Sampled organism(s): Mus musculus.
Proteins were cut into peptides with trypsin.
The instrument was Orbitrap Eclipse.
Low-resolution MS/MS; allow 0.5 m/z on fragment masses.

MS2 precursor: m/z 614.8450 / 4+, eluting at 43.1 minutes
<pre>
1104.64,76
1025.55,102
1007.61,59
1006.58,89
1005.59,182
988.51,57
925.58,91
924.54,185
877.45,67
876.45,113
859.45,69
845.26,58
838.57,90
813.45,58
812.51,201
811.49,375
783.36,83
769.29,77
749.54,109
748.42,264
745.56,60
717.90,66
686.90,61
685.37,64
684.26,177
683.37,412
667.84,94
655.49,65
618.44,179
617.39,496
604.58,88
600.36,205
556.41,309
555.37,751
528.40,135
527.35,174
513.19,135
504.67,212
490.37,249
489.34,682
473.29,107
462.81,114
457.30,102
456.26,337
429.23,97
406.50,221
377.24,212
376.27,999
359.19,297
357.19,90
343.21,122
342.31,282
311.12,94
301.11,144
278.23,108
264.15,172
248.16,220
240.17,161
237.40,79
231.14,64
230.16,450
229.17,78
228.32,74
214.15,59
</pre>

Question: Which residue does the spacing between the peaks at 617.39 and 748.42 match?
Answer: The difference is 131.03, which corresponds to methionine (M), residue mass 131.04.

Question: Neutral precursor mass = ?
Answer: With 1.00728 as the proton mass, (m/z − 1.00728) × 4 = 2455.351 Da.

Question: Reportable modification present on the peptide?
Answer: Yes, specifically a TMT 6/10/11-plex tag on the N-terminus and a TMT 6/10/11-plex tag on K17.

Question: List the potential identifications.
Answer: (+229.16)-EPVQQLTQAQVEQMQLK(+229.16) (99%)

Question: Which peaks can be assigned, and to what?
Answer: 376.27 is y1 | 489.34 is y2 | 617.39 is y3 | 748.42 is y4 | 876.45 is y5 | 1005.59 is y6 | 1104.64 is y7 | 359.19 is b1 | 456.26 is b2 | 555.37 is b3 | 683.37 is b4 | 811.49 is b5 | 924.54 is b6 | 1025.55 is b7 | 600.36 is y3-NH3 | 859.45 is y5-NH3 | 988.51 is y6-NH3 | 667.84 is b10-H2O^2+ | 527.35 is a3 | 655.49 is a4 | 377.24 is y1 M+1 | 457.30 is b2 M+1 | 490.37 is y2 M+1 | 556.41 is b3 M+1 | 618.44 is y3 M+1 | 684.26 is b4 M+1 | 749.54 is y4 M+1 | 812.51 is b5 M+1 | 877.45 is y5 M+1 | 925.58 is b6 M+1 | 1006.58 is y6 M+1

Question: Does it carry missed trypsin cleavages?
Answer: No missed sites.

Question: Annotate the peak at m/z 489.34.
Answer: m/z 489.34 is y2: the last 2 residues (LK), charge 1+.